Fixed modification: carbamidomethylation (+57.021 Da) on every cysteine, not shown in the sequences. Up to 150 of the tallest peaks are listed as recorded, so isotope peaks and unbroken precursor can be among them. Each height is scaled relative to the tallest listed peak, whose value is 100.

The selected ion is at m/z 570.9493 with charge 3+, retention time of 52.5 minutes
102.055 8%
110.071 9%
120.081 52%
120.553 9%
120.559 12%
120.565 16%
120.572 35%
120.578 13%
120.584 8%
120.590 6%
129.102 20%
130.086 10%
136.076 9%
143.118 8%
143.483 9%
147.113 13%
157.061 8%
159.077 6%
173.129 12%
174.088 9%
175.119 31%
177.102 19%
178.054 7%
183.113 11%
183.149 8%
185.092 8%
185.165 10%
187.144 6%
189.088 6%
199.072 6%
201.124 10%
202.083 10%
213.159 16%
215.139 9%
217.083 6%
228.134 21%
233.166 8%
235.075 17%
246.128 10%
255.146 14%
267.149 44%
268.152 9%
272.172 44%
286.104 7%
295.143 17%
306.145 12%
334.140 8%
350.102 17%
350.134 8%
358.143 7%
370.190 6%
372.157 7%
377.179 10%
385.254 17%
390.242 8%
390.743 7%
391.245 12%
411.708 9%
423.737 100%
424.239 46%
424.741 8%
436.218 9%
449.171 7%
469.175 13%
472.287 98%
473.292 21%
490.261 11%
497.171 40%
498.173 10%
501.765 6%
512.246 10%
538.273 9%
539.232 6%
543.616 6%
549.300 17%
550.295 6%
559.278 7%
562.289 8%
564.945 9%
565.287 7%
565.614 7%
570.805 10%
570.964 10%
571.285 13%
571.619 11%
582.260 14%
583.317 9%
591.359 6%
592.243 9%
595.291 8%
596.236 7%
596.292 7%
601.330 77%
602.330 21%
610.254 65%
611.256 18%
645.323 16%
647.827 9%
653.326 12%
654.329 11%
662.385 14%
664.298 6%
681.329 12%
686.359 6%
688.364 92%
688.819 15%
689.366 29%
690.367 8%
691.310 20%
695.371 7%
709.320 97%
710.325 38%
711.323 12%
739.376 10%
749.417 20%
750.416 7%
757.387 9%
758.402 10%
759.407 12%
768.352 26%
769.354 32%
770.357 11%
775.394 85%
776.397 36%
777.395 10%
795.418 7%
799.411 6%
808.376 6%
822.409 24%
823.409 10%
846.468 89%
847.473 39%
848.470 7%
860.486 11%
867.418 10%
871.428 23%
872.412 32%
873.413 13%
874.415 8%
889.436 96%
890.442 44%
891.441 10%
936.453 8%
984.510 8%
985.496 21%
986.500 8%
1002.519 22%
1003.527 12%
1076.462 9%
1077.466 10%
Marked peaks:
- y1, 175.119
- y2, 272.172
- y3, 385.254
- y4, 472.287
- y5, 601.330
- y6, 688.364
- y7, 775.394
- y8, 889.436
- y9, 1002.519
- y9++, 501.765
- b2, 235.075
- b3, 350.102
- b4, 497.171
- b5, 610.254
- b6, 709.320
- b7, 822.409
- b8, 936.453
- y2-NH3, 255.146
- y4-NH3++, 228.134
- y5-H2O, 583.317
- y7-H2O, 757.387
- y8-H2O, 871.428
- y8-NH3, 872.412
- y8-H2O++, 436.218
- y9-H2O, 984.510
- y9-NH3, 985.496
- b3-CH4SO, 286.104
- b5-H2O, 592.243
- b6-CH4SO, 645.323
- b6-H2O, 691.310
- a4, 469.175
- a5, 582.260
- a6, 681.329
- prec-H2O+++, 564.945
- int. SL-CO, 173.129
- int. NS-CO, 174.088
- int. SL-H2O, 183.113
- int. IV-CO, 185.165
- int. SE-CO, 189.088
- int. SE-H2O, 199.072
- int. SL, 201.124
- int. NS, 202.083
- int. IV, 213.159
- int. SE, 217.083
- int. SDF, 350.134
- imm. E, 102.055
- imm. F, 120.081
- y4 13C, 473.292
- b4 13C, 498.173
- y5 13C, 602.330
- b5 13C, 611.256
- y6 13C, 689.366
- y6 13C2, 690.367
- b6 13C, 710.325
- b6 13C2, 711.323
- y7 13C, 776.397
- y7 13C2, 777.395
- b7 13C, 823.409
- y8-NH3 13C, 873.413
- y8-NH3 13C2, 874.415
- y8 13C, 890.442
- y8 13C2, 891.441
- y9-NH3 13C, 986.500
- y9 13C, 1003.527
Suggested sequence: M(ox)SDFIVLNSSESLPR - confident
Modifications: oxidation on M1
Formula: C73H119N19O26S
Precursor mass error: -2.0 ppm
Matched intensity: 57%
Backbone bonds with an ion: 13 of 14
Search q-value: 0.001
Species: Caenorhabditis elegans
Termini: one end was not made by the enzyme
Order taken from the database: M1-S2

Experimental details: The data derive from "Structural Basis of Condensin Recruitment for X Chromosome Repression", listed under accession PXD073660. Sample origin: Caenorhabditis elegans. The sample: treatment: BS3 cross-linking; dose: 0.5 mM BS3; extract: in-gel trypsin digest of cross-linked bands. The enzyme used for digestion was trypsin. Acquired on Orbitrap Ascend.